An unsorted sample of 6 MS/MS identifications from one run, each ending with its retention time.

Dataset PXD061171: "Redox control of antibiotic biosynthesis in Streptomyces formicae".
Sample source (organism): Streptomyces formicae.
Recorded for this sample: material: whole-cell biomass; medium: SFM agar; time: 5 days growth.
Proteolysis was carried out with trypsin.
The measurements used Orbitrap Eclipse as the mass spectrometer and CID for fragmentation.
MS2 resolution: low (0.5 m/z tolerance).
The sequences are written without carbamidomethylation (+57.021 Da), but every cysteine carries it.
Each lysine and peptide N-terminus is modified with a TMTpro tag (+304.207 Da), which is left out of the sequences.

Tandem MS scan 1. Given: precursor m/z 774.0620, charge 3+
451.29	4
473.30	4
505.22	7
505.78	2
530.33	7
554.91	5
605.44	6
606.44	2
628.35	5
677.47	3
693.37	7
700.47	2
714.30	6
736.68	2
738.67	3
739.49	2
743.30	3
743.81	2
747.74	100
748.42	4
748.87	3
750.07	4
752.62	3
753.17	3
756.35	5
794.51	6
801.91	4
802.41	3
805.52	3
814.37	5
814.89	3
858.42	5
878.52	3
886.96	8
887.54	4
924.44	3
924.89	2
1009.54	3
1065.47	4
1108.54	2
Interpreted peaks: 473.30 = y4, 530.33 = y5, 693.37 = y6, 794.51 = y7, 1065.47 = y10, 677.47 = b4, 1108.54 = b8, 628.35 = b9 2+, 924.44 = b15 2+, 886.96 = b14-H2O 2+
Sequences that fit:
- GPFAGQM(ox)VFGDVTYGGLQR: 99%
Elution time: 83.8 minutes

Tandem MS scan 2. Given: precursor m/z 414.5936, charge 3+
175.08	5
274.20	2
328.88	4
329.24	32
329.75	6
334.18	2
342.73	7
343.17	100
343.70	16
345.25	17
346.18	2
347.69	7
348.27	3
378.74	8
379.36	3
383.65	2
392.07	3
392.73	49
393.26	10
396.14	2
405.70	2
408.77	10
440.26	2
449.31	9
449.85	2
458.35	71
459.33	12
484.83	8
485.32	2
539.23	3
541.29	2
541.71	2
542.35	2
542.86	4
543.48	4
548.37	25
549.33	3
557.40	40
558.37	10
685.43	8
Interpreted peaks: 175.08 = y1, 274.20 = y2, 345.25 = y3, 458.35 = y4, 557.40 = y5, 347.69 = y6 2+, 548.37 = b3, 685.43 = b4, 343.17 = b4 2+, 392.73 = b5 2+, 449.31 = b6 2+, 484.83 = b7 2+, 408.77 = p-H2O 3+, 459.33 = y4 M+1, 549.33 = b3 M+1, 558.37 = y5 M+1
Sequences that fit:
- VSGHVLAVR: 99%
Elution time: 51.4 minutes

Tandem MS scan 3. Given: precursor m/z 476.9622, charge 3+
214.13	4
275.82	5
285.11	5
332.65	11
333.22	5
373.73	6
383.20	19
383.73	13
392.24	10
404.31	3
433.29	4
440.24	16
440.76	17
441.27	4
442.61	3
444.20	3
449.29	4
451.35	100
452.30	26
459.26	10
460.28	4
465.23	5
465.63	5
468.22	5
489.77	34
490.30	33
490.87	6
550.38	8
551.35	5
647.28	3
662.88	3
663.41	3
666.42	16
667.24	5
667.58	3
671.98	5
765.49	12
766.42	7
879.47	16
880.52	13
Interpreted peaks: 451.35 = y1, 550.38 = y2, 275.82 = y2 2+, 332.65 = y3 2+, 404.31 = b1, 666.42 = b3, 765.49 = b4, 383.20 = b4 2+, 879.47 = b5, 489.77 = b6 2+, 433.29 = y1-H2O, 440.24 = b5 2+ or y5 2+, 452.30 = y1 M+1, 667.24 = b3 M+1, 766.42 = b4 M+1
Sequences that fit:
- VFDVNVK: 99%
Elution time: 75.7 minutes

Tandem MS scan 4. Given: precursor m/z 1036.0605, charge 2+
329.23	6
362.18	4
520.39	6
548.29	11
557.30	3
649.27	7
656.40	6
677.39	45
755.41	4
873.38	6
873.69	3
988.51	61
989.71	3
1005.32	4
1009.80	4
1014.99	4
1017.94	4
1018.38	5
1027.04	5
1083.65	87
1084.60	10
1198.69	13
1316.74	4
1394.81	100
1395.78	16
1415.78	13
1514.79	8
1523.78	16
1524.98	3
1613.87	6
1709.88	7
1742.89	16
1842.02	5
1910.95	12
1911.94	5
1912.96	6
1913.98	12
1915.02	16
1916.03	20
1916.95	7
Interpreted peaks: 329.23 = y3, 557.30 = y5, 656.40 = y6, 755.41 = y7, 1083.65 = y11, 1198.69 = y12, 1394.81 = y14, 1523.78 = y15, 1709.88 = y16, 362.18 = b1, 548.29 = b2, 677.39 = b3, 873.38 = b5, 988.51 = b6, 1316.74 = b10, 1415.78 = b11, 1514.79 = b12, 1613.87 = b13, 1742.89 = b14, 520.39 = a2, 1027.04 = p-H2O 2+, 1084.60 = y11 M+1, 1395.78 = y14 M+1, 1524.98 = y15 M+1
Sequences that fit:
- GWEPVDGGTLVVVEGPR: 99%
Elution time: 82.8 minutes

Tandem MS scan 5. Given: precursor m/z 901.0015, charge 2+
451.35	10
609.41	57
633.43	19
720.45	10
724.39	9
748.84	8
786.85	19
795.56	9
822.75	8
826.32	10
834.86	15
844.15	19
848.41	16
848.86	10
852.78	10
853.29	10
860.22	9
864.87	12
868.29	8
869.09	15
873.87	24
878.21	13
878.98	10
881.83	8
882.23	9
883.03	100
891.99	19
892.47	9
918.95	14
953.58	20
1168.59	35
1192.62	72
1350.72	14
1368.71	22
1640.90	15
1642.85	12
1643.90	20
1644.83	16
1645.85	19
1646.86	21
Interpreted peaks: 451.35 = y1, 609.41 = y3, 724.39 = y4, 795.56 = y5, 953.58 = y7, 1168.59 = y9, 1368.71 = y11, 633.43 = b3, 720.45 = b4, 848.41 = b5, 1192.62 = b9, 1350.72 = b11, 891.99 = p-H2O 2+
Sequences that fit:
- QTVSQGTADGTK: 99%
Elution time: 41.3 minutes

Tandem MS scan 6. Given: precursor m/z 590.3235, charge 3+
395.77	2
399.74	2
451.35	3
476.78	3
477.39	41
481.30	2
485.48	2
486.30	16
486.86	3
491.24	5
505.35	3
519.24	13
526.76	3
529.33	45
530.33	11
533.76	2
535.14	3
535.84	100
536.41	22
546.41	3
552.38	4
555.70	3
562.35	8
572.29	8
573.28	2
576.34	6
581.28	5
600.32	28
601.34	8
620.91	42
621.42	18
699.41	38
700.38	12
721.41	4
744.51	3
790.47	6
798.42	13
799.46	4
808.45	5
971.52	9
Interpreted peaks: 529.33 = y4, 600.32 = y5, 699.41 = y6, 798.42 = y7, 399.74 = y7 2+, 481.30 = y8 2+, 581.28 = y10 2+, 721.41 = b4, 808.45 = b5, 971.52 = b6, 486.30 = b6 2+, 535.84 = b7 2+, 620.91 = b9 2+, 572.29 = y10-H2O 2+, 790.47 = b5-H2O, 477.39 = b6-H2O 2+, 526.76 = b7-H2O 2+, 576.34 = b8-H2O 2+, 451.35 = a2, 530.33 = y4 M+1, 601.34 = y5 M+1, 700.38 = y6 M+1, 799.46 = y7 M+1
Sequences that fit:
- SSELSYVVAPWAR: 99%
Elution time: 86.0 minutes